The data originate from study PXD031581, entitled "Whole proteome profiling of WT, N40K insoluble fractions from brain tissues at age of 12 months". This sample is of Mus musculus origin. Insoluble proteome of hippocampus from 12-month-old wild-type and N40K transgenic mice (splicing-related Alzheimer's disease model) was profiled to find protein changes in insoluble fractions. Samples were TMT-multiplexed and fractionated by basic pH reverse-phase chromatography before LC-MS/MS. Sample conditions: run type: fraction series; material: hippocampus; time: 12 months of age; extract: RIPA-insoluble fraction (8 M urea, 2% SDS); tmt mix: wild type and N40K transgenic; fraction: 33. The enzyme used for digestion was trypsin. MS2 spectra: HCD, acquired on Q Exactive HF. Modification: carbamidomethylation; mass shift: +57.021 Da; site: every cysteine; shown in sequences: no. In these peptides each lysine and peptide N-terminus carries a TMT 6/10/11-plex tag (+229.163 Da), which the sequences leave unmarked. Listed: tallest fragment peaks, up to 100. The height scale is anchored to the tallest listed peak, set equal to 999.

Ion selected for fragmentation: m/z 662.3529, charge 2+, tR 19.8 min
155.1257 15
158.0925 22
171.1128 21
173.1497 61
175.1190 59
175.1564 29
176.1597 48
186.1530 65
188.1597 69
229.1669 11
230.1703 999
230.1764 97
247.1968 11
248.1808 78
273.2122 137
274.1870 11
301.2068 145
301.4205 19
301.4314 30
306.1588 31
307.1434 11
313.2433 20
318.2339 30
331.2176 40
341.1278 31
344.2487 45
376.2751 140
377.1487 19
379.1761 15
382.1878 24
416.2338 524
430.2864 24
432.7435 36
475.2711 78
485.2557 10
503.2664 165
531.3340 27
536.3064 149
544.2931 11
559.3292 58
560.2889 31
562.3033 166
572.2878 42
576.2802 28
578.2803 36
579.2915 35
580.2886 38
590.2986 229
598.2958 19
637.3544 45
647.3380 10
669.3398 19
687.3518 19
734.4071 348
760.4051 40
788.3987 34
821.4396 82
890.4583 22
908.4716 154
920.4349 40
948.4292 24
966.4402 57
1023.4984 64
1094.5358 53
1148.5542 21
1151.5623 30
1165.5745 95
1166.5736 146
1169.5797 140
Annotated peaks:
* 230.1703 = cleaved tag
* 273.2122 = a1
* 301.2068 = b1
* 376.2751 = y1
* 416.2338 = b2
* 475.2711 = a3
* 485.2557 = b3-H2O
* 503.2664 = b3
* 536.3064 = y2
* 562.3033 = a4
* 572.2878 = b4-H2O
* 590.2986 = b4
* 637.3544 = y3
* 669.3398 = b5-H2O
* 687.3518 = b5
* 734.4071 = y4
* 760.4051 = a6
* 788.3987 = b6
* 821.4396 = y5
* 890.4583 = y6-H2O
* 908.4716 = y6
* 920.4349 = a7
* 948.4292 = b7
* 1023.4984 = y7
Possible sequences:
1. ADSSPTCK (confident, 99%)
Modified residues: only the fixed ones
Molecular formula: C49[13C]8H96N12[15N]2O19S
Explained intensity: 67%
Backbone bonds with an ion: 7 of 7
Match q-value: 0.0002
Protein match: FXYD domain-containing ion transport regulator (Fxyd7, Q6P8R9)
Residues: 54-61
Species: Mus musculus
Neutral mass: 1322.691 Da